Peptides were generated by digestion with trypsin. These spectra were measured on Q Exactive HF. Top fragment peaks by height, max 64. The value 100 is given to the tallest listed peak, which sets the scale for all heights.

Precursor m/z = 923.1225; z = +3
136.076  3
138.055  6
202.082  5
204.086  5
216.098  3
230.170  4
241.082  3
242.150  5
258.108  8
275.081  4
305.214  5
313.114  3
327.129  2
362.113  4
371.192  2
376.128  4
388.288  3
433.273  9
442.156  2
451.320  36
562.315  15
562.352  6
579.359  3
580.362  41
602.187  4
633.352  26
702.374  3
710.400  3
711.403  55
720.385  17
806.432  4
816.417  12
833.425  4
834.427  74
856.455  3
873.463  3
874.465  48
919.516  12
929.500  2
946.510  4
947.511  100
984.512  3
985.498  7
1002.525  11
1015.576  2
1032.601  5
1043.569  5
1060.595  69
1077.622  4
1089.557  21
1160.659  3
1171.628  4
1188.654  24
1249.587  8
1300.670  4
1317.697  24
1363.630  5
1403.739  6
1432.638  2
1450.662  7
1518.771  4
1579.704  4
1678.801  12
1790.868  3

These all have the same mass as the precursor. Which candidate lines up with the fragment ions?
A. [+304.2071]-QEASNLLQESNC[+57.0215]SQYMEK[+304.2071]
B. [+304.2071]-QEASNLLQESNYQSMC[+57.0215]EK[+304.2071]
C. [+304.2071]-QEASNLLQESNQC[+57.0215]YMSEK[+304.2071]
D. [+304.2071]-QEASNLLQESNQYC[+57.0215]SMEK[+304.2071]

Answer A: [+304.2071]-QEASNLLQESNC[+57.0215]SQYMEK[+304.2071].

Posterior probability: 0.99
Peak annotations: y1+ 451.320, y2+ 580.362, y3+ 711.403, y4+ 874.465, y5+ 1002.525, y6+ 1089.557, y7+ 1249.587, y8+ 1363.630, y9+ 1450.662, y10+ 1579.704, b1+ 433.273, b2+ 562.315, b3+ 633.352, b4+ 720.385, b5+ 834.427, b6+ 947.511, b7+ 1060.595, b8+ 1188.654, b9+ 1317.697, b11+ 1518.771, b12+ 1678.801, y2-H2O+ 562.352, y4-H2O+ 856.455, y5-H2O+ 984.512, y5-NH3+ 985.498, b4-H2O+ 702.374, b5-H2O+ 816.417, b6-H2O+ 929.500, b7-NH3+ 1043.569, b8-NH3+ 1171.628, b9-NH3+ 1300.670, a5+ 806.432, a6+ 919.516, a7+ 1032.601, a8+ 1160.659, SN internal 202.082, SQ internal 216.098, LQ internal 242.150, QE internal 258.108, NC[+57.0215] internal 275.081, SNC[+57.0215] internal 362.113, LQE internal 371.192, C[+57.0215]SQ internal 376.128, immonium Y 136.076, tag ion 305.214